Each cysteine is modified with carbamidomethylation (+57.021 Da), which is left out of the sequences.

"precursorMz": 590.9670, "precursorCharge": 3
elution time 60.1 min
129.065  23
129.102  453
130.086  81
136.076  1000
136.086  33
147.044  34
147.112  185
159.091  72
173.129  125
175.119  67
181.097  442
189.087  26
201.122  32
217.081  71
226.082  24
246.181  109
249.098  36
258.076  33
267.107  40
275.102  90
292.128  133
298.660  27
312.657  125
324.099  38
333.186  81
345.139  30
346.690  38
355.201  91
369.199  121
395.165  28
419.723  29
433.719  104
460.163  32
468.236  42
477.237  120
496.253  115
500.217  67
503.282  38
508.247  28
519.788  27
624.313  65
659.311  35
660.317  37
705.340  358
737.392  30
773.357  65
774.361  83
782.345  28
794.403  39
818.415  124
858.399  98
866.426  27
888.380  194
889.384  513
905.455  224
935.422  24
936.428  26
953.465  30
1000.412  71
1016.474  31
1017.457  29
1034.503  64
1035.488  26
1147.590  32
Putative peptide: TKEHQLESLDSEQVK (0.99)
Mods: none | Molecular formula: C74H123N21O29 | Calculated mass: 1769.8796 Da | Cleavages seen: 9 of 14 | Protein match: isopentenyl-diphosphate Delta-isomerase (TRIADDRAFT_22592, B3RQV5)
Explained peaks:
y1 147.11
y2 246.18
y4 503.28
y6 705.34
y7 818.42
y8 905.46
y9 1034.50
y10 1147.59
b4 496.25
b5 624.31
b5^2 312.66
b6 737.39
b6^2 369.20
b7 866.43
b7^2 433.72
b8 953.47
b8^2 477.24
y1-H2O 129.10
y1-NH3 130.09
y9-H2O 1016.47
y9-NH3 1017.46
b8-NH3 936.43
b8-H2O^2 468.24
SEQ internal 345.14
EHQ internal 395.17
DSEQ internal 460.16
EHQL internal 508.25

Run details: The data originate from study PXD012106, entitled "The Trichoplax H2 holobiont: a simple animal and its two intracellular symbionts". The sample analysed here came from Trichoplax sp. H2. The sample: material: whole animals. The proteins had been digested by trypsin. The spectra come from Q Exactive, and fragmentation was by HCD.